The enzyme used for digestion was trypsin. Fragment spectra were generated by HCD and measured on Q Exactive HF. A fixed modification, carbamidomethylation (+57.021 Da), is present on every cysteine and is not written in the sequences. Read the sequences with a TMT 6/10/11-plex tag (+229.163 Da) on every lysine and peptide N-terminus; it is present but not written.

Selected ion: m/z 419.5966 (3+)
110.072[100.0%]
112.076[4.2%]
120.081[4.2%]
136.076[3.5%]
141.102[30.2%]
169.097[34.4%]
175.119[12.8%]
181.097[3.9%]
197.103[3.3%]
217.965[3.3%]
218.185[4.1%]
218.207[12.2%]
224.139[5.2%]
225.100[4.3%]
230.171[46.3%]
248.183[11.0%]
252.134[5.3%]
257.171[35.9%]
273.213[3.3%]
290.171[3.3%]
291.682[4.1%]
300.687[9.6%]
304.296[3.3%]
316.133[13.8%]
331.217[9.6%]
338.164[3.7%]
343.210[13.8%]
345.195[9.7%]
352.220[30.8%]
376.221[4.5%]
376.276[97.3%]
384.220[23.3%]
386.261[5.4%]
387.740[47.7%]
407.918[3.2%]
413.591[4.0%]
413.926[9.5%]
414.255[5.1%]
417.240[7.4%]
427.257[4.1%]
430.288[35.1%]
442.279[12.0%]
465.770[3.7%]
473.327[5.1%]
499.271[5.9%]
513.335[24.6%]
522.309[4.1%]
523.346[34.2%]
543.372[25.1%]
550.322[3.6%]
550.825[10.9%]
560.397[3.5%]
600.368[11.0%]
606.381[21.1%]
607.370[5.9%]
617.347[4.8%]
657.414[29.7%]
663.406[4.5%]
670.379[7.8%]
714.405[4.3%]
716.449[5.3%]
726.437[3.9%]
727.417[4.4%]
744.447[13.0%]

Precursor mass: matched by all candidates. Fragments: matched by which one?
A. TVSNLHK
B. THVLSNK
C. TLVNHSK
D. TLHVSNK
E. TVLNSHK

Pick E, TVLNSHK.

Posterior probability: 0.99
Fragment assignments:
  110.07 H immonium
  197.10 internal-SH-28
  225.10 internal-SH
  230.17 intact tag
  257.17 y2^2+
  291.68 y3-18^2+
  300.69 y3^2+
  331.22 b1
  376.28 y1
  413.59 p-18^3+
  413.93 p-17^3+
  414.26 y5^2+
  430.29 b2
  513.34 y2
  543.37 b3
  600.37 y3
  657.41 b4
  714.41 y4
  716.45 a5
  726.44 b5-18
  727.42 b5-17
  744.45 b5